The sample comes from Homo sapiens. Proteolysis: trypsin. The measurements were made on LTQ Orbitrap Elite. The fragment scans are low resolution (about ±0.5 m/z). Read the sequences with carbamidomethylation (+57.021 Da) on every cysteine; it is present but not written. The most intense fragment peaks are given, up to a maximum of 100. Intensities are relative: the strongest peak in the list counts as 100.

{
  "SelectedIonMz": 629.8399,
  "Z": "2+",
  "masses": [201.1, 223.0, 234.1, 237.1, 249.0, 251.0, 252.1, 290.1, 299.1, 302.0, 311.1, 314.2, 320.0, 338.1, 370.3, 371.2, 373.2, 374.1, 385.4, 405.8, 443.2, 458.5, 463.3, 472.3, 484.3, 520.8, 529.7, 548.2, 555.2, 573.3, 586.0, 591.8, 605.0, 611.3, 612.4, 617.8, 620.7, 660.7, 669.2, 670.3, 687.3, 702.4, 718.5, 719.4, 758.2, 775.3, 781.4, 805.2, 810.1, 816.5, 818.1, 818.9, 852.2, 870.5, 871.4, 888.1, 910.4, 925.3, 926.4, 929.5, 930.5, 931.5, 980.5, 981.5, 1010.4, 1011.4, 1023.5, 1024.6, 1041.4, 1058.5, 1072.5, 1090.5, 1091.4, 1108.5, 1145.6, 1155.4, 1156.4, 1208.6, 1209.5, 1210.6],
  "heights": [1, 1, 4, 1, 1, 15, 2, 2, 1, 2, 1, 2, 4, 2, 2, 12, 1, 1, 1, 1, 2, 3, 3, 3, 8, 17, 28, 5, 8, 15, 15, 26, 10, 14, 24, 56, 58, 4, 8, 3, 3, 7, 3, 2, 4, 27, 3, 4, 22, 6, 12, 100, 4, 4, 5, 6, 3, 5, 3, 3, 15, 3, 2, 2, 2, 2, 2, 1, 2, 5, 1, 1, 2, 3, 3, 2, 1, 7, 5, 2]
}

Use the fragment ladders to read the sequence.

Precursor m/z 629.8399 at 2+ works out to 1257.665 Da neutral mass.

y series (read from the C-terminus; start 19.018, water plus a proton):
y 314.2: +295.2 = an unresolved gap
y 371.2: +57.0 = G
y 484.3: +113.1 = L/I
y 555.2: +70.9 = A
y 702.4: +147.2 = F
y 816.5: +114.1 = N
y 930.5: +114.0 = N
y 1058.5: +128.0 = K/Q
y 1145.6: +87.1 = S
How far from the last y ion to MH+? 113.1 = L/I

b ladder (N-terminus first), start = proton (1.007):
b 443.2: +442.2 = an unresolved gap
b 775.3: +332.1 = an unresolved gap
b 1108.5: +333.2 = a gap, perhaps F + W, or M(+15.99) + W
What remains between the final b ion and the whole peptide (MH+, less water)? 132.2 = an unresolved gap

From b 1108.5, y 314.2 and the neutral mass: 163.0 = Y

Reading, N- to C-terminus: LS(K/Q)NNFALGY{132.2} (unresolved stretches are given as masses). Mass does not tell L from I, so L stands for either.

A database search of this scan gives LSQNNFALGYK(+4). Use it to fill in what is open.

132.2 = K(+4) (calculated 132.120)
Calculated mass 1257.666 Da; observed 1257.665 Da.

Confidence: high
Fragment matches: 314.2 -> y2, 371.2 -> y3, 484.3 -> y4, 555.2 -> y5, 702.4 -> y6, 816.5 -> y7, 930.5 -> y8, 1058.5 -> y9, 529.7 -> y9 2+, 1145.6 -> y10, 573.3 -> y10 2+, 443.2 -> b4, 775.3 -> b7, 1108.5 -> b10, 1041.4 -> y9-NH3, 311.1 -> b3-H2O, 687.3 -> b6-NH3, 758.2 -> b7-NH3, 870.5 -> b8-H2O, 871.4 -> b8-NH3, 620.7 -> p-H2O 2+, 931.5 -> y8 13C